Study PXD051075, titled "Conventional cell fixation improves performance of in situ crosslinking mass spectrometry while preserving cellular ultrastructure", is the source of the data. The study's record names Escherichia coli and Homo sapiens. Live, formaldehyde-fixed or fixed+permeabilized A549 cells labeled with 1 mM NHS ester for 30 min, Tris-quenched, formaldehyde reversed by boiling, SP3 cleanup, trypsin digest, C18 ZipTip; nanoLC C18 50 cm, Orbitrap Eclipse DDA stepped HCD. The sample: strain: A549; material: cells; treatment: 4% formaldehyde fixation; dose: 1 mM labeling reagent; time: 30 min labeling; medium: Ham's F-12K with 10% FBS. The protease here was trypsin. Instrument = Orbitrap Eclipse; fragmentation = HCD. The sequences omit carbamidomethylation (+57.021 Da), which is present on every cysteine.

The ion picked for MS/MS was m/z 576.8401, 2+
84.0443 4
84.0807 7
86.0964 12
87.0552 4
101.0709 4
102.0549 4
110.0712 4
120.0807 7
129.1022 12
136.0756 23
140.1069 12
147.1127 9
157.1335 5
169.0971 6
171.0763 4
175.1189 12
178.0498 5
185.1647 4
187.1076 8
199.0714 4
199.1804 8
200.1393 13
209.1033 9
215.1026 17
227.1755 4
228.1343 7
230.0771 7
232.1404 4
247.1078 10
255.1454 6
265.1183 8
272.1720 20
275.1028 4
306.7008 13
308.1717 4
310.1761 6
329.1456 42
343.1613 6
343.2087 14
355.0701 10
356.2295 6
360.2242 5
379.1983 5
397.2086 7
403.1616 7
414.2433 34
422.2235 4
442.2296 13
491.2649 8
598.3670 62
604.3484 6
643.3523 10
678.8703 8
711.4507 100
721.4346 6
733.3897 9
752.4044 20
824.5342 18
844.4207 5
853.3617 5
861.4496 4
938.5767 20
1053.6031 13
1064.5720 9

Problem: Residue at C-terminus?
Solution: Arginine (R)

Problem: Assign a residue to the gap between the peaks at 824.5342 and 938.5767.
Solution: Delta = 114.0425; match: asparagine (N) (residue mass 114.0429).

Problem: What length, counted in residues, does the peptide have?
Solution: It contains 10 residues.

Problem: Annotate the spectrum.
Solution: 86.10 imm(L/I), 87.06 imm(N), 169.10 internal AP, 175.12 y1+, 187.11 a2+, 199.18 internal II-CO, 200.14 internal NI-CO, 215.10 b2+, 227.18 internal II, 228.13 internal NI, 230.08 internal DN, 255.15 y2-NH3+, 272.17 y2+, 329.15 b3+, 343.16 internal DNI, 343.21 y3+, 356.23 y6++, 414.24 y4+, 442.23 b4+, 598.37 y5+, 711.45 y6+, 824.53 y7+, 938.58 y8+, 1053.60 y9+

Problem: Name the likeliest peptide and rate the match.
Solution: VDNIIK[Propionyl]AAPR
Chance of being right: 0.90